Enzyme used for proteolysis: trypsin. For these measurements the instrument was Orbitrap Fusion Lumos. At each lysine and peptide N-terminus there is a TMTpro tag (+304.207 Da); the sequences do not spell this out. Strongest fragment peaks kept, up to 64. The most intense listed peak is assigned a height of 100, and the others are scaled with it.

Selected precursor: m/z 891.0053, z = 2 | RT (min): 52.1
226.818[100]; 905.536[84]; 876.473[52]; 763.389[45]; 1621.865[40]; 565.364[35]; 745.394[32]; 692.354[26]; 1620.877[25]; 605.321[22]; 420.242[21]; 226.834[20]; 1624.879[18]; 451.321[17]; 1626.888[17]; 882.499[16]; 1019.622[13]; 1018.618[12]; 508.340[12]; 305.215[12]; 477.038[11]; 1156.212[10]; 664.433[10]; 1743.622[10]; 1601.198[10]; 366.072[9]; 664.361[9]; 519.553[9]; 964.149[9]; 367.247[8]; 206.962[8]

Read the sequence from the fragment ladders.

With m/z 891.0053 and charge 2+, the precursor has a neutral mass of 1779.996 Da.

y ions, from the C-terminus, starting at water plus a proton (19.018):
y1 451.321: +432.303 = K(+304.21)
y2 508.340: +57.019 = G
y3 565.364: +57.024 = G
y4 664.433: +99.069 = V
y? 905.536: +241.103 = a gap that this step does not resolve
y? 1018.618: +113.082 = L/I
Gap from the last y ion to MH+: 762.39 = a gap that this step does not resolve

The b ladder begins at 1.007 (a proton) and is read from the N-terminus:
b1 420.242: +419.235 = D with the terminal +304.21
b3 605.321: +185.079 = perhaps A + N, or G + Q (order unknown)
b4 692.354: +87.033 = S
b5 763.389: +71.035 = A
b6 876.473: +113.084 = L/I

Combined: D(185.079 Da)SAL(241.103 Da)VGGK. These steps give only the mass of each gap. Each L may be isoleucine.

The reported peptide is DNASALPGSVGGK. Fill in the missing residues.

185.079: NA, 185.080 by calculation
241.103: PGS, 241.106 by calculation
Its calculated mass is 1779.998 Da, and the precursor gives 1779.996.

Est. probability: 99%
Peak annotations:
305.215 intact tag
420.242 b1
451.321 y1
508.340 y2
565.364 y3
605.321 b3
664.361 a4
664.433 y4
692.354 b4
763.389 b5
876.473 b6
882.499 parent-NH3(2+)
905.536 y7
1018.618 y8
1019.622 y8 isotope